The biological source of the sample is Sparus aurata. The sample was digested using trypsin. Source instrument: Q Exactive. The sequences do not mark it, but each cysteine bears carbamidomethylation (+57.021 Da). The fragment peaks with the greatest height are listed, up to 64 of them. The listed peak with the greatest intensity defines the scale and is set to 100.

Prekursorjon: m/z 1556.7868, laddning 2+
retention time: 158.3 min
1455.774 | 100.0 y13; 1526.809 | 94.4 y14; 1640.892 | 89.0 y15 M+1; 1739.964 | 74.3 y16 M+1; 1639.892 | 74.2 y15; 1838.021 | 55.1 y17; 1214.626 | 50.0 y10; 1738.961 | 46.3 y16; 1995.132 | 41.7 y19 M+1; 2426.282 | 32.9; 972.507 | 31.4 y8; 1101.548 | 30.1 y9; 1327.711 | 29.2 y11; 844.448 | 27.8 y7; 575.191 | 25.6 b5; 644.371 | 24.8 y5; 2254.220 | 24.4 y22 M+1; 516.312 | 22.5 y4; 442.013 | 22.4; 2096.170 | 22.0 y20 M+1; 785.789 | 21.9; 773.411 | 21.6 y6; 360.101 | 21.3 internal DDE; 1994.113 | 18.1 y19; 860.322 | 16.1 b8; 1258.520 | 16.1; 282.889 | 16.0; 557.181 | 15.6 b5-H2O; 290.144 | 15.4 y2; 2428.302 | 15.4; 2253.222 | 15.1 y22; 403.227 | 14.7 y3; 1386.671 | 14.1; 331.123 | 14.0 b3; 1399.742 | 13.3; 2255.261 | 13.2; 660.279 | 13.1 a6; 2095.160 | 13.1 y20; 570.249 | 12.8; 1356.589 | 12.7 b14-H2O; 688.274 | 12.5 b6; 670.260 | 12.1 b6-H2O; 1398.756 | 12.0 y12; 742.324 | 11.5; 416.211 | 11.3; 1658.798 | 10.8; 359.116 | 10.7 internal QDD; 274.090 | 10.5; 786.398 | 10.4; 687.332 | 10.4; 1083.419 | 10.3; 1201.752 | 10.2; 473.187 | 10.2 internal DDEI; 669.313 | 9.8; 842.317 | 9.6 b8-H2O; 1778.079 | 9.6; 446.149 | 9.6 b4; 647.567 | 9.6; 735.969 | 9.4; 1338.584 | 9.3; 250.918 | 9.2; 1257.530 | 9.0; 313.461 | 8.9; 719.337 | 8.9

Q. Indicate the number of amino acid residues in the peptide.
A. A total of 30 residues.

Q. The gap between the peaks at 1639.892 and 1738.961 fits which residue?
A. The difference is 99.069, which corresponds to valine (V), residue mass 99.068.

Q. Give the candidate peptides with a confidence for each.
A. SQDDEIGDGTTGVVVLAGALLEQAEQLLDR
Chance of being right: 99%

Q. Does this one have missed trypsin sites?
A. None present.

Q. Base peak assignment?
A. The peak at m/z 1455.774 is assigned to y13, which represents the last 13 residues (GALLEQAEQLLDR), charge 1+.

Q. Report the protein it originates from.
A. T-complex protein 1 subunit epsilon (CCT5, A0A671XH78), residues 97 to 126.

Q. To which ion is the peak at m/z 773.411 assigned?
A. Ion: y6. m/z: 773.411. Corresponds to the last 6 residues (EQLLDR), charge 1+.